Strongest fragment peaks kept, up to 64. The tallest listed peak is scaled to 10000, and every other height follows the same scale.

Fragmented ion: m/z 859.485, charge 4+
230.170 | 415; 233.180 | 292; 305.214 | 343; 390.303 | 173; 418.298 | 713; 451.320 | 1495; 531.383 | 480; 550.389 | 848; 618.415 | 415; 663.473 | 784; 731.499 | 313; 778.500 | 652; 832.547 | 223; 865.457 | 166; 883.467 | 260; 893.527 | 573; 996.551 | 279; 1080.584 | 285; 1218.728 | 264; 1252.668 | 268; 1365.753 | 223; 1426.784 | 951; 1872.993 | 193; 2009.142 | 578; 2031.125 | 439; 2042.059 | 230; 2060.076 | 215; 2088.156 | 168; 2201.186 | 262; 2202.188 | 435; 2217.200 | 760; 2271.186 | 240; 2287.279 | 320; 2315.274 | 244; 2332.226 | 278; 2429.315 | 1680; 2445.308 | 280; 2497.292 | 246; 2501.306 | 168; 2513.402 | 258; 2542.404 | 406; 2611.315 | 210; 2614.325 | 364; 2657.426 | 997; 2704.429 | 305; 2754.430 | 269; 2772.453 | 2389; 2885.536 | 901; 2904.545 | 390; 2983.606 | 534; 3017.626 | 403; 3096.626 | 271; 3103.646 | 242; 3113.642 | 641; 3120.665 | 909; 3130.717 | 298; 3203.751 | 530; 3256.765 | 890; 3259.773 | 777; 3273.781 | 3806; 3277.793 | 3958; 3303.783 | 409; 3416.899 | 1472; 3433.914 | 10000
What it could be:
#1 [TMTpro]-LISLTSALDENK[TMTpro]DGNINIDDLVK[TMTpro] plus a sodium ion in place of a proton (+21.982 Da), site not determined | 0.90
Species: Rattus norvegicus | Measured neutral mass: 3433.911 Da
Annotation: 305.214 cleaved tag, 390.303 a(1), 418.298 b(1), 451.320 y(1), 531.383 b(2), 550.389 y(2), 618.415 b(3), 663.473 y(3), 731.499 b(4), 778.500 y(4), 832.547 b(5), 893.527 y(5), 1218.728 b(9), 2031.125 b(13), 2088.156 b(14), 2202.188 b(15), 2217.200 y(14), 2287.279 a(16), 2315.274 b(16), 2332.226 y(15), 2429.315 b(17), 2445.308 y(16), 2542.404 b(18), 2657.426 b(19), 2704.429 y(19), 2754.430 b(20)-H2O, 2772.453 b(20), 2885.536 b(21), 2904.545 y(21), 3017.626 y(22)

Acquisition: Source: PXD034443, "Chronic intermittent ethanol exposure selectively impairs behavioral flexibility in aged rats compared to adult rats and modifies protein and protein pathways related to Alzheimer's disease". Taxon: Rattus norvegicus. Sample details: material: hippocampus; time: aged (70 weeks old at start); tmt mix: ethanol gavage and water gavage rats; fraction: 8. The digesting enzyme was trypsin. The spectra were recorded on Q Exactive HF.